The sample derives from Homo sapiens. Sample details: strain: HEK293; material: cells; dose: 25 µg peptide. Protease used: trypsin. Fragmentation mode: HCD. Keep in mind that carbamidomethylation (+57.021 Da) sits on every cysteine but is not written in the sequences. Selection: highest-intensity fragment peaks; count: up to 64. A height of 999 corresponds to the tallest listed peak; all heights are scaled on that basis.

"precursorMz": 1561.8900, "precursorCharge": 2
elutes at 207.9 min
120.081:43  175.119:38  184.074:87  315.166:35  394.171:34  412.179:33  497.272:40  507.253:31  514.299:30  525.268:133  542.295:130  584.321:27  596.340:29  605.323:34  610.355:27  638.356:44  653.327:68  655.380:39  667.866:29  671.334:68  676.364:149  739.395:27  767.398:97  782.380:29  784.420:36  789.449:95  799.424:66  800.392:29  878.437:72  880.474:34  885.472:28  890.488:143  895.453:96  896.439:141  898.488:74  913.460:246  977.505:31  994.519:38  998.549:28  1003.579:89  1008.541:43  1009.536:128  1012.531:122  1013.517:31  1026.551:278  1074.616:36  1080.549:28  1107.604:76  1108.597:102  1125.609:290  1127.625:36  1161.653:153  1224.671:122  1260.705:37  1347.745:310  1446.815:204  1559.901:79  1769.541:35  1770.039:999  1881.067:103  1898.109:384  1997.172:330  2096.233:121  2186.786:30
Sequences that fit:
1) GGISNILEELVVQPLLVSVSALTLATETVR at M+1 | 90%
Bond coverage: 21 of 29 | Protein's organism: Homo sapiens | Observed mass: 3121.765 Da (M+1 peak) | Order not fixed by the main ion series: G1-S4, N5-I6, P14-L15, T26-V29
Fragment matches:
175.119 y1
315.166 b4
412.179 b5-NH3
514.299 a6
525.268 b6-NH3
542.295 b6
605.323 y5
638.356 b7-NH3
655.380 b7
676.364 y6
767.398 b8-NH3
784.420 b8
789.449 y7
885.472 a9
890.488 y8
895.453 b9-H2O
896.439 b9-NH3
913.460 b9
998.549 a10
1003.579 y9
1008.541 b10-H2O
1009.536 b10-NH3
1026.551 b10
1074.616 y10
1107.604 b11-H2O
1108.597 b11-NH3
1125.609 b11
1161.653 y11
1224.671 b12
1260.705 y12
1347.745 y13
1446.815 y14
1559.901 y15
1770.039 y17
1881.067 y18-NH3
1898.109 y18
1997.172 y19
2096.233 y20